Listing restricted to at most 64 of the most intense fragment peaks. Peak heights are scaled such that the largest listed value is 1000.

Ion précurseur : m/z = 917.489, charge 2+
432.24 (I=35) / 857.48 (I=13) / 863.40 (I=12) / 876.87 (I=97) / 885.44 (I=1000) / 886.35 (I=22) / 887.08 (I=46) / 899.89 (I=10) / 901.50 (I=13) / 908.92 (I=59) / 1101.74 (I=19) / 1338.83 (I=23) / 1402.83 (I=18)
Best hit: [TMT6plex]-SDLNNQTVM[Oxidation]IIANR - 60%
Measured neutral mass: 1832.963 Da
Fragment annotation: b2 432.24, b8 1101.74, y12 1402.83, b6 901.50

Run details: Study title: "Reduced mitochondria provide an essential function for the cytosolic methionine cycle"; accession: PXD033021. The biological source of the sample is Paratrimastix pyriformis. Experimental condition: material: cells; tmt channels: differential centrifugation subcellular fractions (LOPIT). Digest: trypsin. Fragment spectra were generated by CID and measured on Orbitrap Fusion. Fragment m/z values are accurate only to about 0.5.